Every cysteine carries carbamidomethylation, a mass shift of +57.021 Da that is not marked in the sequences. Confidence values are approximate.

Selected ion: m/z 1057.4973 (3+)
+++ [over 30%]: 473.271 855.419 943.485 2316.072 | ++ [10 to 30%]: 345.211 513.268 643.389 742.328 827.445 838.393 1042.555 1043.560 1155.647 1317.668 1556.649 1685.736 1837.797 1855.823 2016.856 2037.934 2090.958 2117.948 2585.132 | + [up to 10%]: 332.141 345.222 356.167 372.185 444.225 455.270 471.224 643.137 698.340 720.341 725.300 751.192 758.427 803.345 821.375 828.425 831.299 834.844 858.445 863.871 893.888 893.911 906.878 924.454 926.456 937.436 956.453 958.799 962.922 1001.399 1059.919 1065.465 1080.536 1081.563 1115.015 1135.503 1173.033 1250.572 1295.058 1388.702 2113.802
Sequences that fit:
* NDGLIDNLPQGCCVEVACLVDANGIQPTK [strong]
Mods: only the fixed ones
Chemical formula: C131H216N38O47S3
Calculated mass: 3169.4842 Da
Precursor error: -4.5 ppm
Species: Escherichia coli
Measured neutral mass: 3169.470 Da
Annotated peaks:
m/z 345.211: y3
m/z 444.225: VACL internal
m/z 455.270: y4-H2O
m/z 473.271: y4
m/z 513.268: b5
m/z 643.389: y6
m/z 725.300: b7-NH3
m/z 742.328: b7
m/z 838.393: b8-NH3
m/z 855.419: b8
m/z 926.456: y9-NH3
m/z 943.485: y9
m/z 1042.555: y10
m/z 1080.536: b10
m/z 1155.647: y11
m/z 1685.736: b15
m/z 1837.797: b17-H2O
m/z 1855.823: b17
m/z 2090.958: y19
m/z 2316.072: y21
m/z 2585.132: b24

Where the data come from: Species listed for the study: Saccharomyces cerevisiae and Escherichia coli str. K-12 substr. W3110. The protein sample was treated with trypsin for digestion. The measurements were made on Bruker Daltonics timsTOF series.